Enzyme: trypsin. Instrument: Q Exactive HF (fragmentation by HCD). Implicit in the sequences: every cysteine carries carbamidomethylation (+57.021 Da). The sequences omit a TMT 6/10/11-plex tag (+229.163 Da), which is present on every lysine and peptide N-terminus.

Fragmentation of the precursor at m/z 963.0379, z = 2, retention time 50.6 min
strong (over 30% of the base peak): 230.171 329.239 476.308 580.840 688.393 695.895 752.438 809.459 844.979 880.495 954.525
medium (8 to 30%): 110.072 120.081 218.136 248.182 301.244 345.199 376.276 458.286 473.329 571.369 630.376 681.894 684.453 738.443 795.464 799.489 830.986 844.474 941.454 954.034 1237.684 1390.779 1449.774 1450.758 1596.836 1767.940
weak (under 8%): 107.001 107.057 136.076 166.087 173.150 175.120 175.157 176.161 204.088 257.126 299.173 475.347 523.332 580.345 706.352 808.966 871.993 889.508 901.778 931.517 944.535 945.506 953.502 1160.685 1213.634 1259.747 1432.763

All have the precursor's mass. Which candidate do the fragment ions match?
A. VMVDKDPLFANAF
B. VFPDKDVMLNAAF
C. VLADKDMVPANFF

Answer: B

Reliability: 99%
Annotated peaks: 120.081 immonium F, 166.087 y1, 230.171 tag ion, 257.126 internal-NAA, 299.173 internal-LNA, 301.244 a1, 329.239 b1, 476.308 b2, 580.840 b6^2, 630.376 b7^2, 688.393 b4, 695.895 b8^2, 752.438 b9^2, 809.459 b10^2, 844.979 b11^2, 880.495 b12^2, 954.034 precursor-H2O^2, 954.525 precursor-NH3^2, 1160.685 b6, 1237.684 y9, 1259.747 b7, 1390.779 b8, 1449.774 y11, 1596.836 y12